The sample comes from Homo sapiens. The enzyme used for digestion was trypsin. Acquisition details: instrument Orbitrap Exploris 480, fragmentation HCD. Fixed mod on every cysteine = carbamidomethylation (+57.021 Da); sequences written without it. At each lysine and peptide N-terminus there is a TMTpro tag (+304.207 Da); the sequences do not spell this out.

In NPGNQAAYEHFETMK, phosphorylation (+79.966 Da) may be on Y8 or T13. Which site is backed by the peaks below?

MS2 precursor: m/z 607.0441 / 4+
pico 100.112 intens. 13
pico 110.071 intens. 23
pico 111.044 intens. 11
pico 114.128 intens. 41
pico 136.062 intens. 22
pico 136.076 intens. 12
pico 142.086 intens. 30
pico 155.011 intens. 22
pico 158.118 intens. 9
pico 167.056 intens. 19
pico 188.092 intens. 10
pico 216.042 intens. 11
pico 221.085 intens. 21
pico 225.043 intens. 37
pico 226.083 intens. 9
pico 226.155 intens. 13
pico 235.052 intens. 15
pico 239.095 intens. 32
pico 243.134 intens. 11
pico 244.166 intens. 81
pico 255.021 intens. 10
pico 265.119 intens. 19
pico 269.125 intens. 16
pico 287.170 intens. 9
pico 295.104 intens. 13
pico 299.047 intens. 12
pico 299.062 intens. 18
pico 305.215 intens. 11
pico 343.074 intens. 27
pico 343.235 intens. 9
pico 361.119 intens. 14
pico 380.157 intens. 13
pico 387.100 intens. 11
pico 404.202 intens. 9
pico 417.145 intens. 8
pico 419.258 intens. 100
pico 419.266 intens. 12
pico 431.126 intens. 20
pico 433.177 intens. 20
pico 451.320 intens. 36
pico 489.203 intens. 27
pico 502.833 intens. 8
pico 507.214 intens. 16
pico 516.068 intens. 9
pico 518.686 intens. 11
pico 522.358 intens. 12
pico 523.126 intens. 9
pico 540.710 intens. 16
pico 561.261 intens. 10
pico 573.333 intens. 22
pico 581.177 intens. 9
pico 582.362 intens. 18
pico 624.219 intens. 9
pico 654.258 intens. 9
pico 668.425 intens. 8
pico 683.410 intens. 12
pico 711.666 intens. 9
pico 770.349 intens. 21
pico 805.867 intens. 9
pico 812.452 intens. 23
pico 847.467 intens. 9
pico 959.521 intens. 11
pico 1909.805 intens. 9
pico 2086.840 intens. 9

y3 at 683.410, y4 at 812.452 and y5 at 959.521: consistent with Y8, not with T13. Modification site Y8, peptide NPGNQAAY[Phospho]EHFETMK.

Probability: 99%
Ions assigned: {"y1": 451.320, "y2": 582.362, "y3": 683.410, "y4": 812.452, "y5": 959.521, "y9++": 770.349, "y10++": 805.867, "b1": 419.258, "b3": 573.333, "int. PGN": 269.125, "int. AY[Phospho]EH": 581.177, "Imm-H": 110.071, "Imm-Y": 136.076, "Imm-Y(ph)": 216.042, "whole tag": 305.215}